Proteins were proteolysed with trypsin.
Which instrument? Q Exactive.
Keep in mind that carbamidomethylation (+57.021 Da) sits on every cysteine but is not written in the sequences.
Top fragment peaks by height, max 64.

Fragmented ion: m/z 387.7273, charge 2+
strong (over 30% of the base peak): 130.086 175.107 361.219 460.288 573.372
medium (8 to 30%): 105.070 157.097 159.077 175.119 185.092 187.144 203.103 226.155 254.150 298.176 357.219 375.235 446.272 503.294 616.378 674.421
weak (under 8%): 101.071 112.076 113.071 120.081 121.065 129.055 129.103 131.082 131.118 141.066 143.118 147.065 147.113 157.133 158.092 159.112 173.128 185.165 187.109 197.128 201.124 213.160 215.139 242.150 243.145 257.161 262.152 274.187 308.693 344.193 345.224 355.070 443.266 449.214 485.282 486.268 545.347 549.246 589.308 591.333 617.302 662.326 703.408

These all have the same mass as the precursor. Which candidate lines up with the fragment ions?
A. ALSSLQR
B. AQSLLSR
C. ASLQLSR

ASLQLSR, option C. Series b and y, matched ions: 3 for A, 4 for B and 8 for C.

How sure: very strong
Peak annotations: 175.119 y1, 262.152 y2, 375.235 y3, 503.294 y4, 616.378 y5, 308.693 y5^2, 703.408 y6, 159.077 b2, 158.092 y1-17, 485.282 y4-18, 486.268 y4-17, 243.145 y4-18^2, 141.066 b2-18, 254.150 b3-18, 131.082 a2, 101.071 imm Q